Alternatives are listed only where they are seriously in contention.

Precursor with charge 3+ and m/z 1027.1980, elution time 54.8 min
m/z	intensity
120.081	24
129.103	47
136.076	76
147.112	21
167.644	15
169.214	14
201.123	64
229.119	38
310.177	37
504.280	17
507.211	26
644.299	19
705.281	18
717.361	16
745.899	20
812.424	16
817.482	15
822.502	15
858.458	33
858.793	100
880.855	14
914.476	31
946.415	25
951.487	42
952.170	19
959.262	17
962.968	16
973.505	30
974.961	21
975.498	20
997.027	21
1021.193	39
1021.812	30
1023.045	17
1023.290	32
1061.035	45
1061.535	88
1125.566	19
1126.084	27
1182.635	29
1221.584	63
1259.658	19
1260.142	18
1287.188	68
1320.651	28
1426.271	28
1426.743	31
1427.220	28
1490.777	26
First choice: EVYDPILKELQNFGIVFKEYNTEYK (90%)
PTMs: none | Elemental formula: C145H215N31O43 | Calculated mass: 3078.5590 Da | Backbone bonds with an ion: 11 of 24 | Neutral mass: 3078.572 Da | Order not shown by the fragments: E1-V2, Y3-D4, P5-L7, E9-F13, F17-K18, E19-E23
Peak assignments: imm F (120.081) | y1-H2O (129.103) | imm Y (136.076) | y1 (147.112) | a2 (201.123) | b2 (229.119) | y2 (310.177) | internal-VFKE (504.280) | b4 (507.211) | y11(2+) (717.361) | b7-H2O (812.424) | y7 (946.415) | precursor-H2O(3+) (1021.193) | y17(2+) (1061.535) | y18(2+) (1125.566) | b10-H2O (1182.635) | y9 (1221.584) | y21(2+) (1287.188) | y10 (1320.651) | y12 (1490.777)

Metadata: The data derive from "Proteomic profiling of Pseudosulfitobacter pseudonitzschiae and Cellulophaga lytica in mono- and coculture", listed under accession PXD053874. The study's record names Cellulophaga lytica and Pseudosulfitobacter pseudonitzschiae. The sample: material: cells from agar colonies; medium: RMAR agar (1.2% agar). Enzyme: trypsin. For these measurements the instrument was Orbitrap Exploris 480 and fragmentation was done by HCD.